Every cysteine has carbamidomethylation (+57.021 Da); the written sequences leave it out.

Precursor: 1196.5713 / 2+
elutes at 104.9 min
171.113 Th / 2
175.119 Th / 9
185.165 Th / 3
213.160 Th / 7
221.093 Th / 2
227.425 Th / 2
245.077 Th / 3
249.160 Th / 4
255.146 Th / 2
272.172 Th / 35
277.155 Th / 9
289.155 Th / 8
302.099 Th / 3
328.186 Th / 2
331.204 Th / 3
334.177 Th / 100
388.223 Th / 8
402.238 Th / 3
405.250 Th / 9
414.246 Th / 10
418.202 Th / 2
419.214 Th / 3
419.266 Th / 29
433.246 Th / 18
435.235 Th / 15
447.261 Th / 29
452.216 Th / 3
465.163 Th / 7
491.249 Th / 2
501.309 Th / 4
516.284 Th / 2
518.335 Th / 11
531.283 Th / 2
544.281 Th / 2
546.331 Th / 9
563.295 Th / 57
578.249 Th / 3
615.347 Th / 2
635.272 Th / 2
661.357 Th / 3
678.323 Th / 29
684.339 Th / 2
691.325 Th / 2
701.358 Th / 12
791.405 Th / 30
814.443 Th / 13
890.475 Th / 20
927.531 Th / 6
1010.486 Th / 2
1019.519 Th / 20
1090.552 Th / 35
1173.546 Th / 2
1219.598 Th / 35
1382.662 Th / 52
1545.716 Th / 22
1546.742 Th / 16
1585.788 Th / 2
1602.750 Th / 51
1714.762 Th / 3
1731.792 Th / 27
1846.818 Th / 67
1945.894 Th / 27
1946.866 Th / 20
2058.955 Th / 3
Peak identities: 171.113 (b_2), 175.119 (y_1), 185.165 (int LV-28), 213.160 (int LV), 221.093 (int GY), 245.077 (int DE), 249.160 (int YL-28), 255.146 (y_2-17), 272.172 (y_2), 277.155 (int YL), 302.099 (int DEG), 328.186 (int LVD), 334.177 (b_3), 419.266 (a_4), 433.246 (int GYLV), 435.235 (y_3), 447.261 (b_4), 465.163 (int DEGY), 491.249 (int YLVD), 518.335 (a_5), 546.331 (b_5), 563.295 (y_4), 661.357 (b_6), 678.323 (y_5), 791.405 (y_6), 890.475 (y_7), 1010.486 (b_9), 1019.519 (y_8), 1090.552 (y_9), 1173.546 (b_10), 1219.598 (y_10), 1382.662 (y_11), 1545.716 (y_12), 1602.750 (y_13), 1714.762 (y_14-17), 1731.792 (y_14), 1846.818 (y_15), 1945.894 (y_16), 2058.955 (y_17)
Matches:
#1 LGYLVDEGYYEAEVLDQYPR: 99%
Modifications: none | Elemental formula: C110H158N24O36 | Backbone bonds with an ion: 18 of 19 | Source protein: Ribonucleoside-diphosphate reductase (Pden_4377, A1BA97) | Protein positions: 59-78 | Organism: Paracoccus denitrificans | Measured neutral mass: 2391.128 Da

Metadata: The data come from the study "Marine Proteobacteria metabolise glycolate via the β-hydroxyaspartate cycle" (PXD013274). The analysed material came from Paracoccus denitrificans PD1222. Sample details: strain: PD1222; material: cells; time: mid-exponential phase; extract: SDS lysate, tryptic peptides (SP3). The proteins underwent trypsin digestion. Spectra from Q Exactive.